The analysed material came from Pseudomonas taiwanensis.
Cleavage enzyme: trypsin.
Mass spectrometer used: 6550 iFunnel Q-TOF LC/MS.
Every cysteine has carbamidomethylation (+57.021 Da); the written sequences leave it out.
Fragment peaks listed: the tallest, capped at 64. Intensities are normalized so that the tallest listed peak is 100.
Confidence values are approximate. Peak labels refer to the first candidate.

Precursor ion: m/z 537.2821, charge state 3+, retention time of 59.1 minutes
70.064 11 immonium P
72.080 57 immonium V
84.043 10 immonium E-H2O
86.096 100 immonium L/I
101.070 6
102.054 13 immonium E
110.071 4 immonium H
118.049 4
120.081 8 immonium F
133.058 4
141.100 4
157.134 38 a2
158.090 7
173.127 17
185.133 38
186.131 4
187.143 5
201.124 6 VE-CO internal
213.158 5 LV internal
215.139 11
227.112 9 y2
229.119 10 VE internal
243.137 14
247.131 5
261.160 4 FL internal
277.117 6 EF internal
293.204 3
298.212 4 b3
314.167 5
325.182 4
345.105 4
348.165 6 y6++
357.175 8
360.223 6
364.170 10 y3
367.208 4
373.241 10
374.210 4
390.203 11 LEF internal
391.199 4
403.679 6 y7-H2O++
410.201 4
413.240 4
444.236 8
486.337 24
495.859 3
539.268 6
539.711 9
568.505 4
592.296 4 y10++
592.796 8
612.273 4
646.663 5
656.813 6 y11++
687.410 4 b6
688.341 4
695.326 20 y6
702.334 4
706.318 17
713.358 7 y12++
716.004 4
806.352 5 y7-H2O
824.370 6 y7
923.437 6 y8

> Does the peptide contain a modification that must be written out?
Nope.

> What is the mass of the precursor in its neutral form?
Evaluating 3 × (m/z − 1.00728) gives 1608.824 Da.

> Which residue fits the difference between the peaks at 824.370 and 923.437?
The match is valine (V): gap 99.067, residue mass 99.068.

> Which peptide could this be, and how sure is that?
1) ALLEFLVEPAYHHA	0.99

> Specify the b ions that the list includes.
b3 and b6.

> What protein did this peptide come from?
Ornithine carbamoyltransferase (argF, A0A7L9GG78), residues 293 to 306.

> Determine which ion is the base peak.
m/z 86.096: immonium L/I, the immonium ion of leucine or isoleucine.

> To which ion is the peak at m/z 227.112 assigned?
The ion y2 gives the peak at m/z 227.112; it corresponds to the last 2 residues (HA), charge 1+.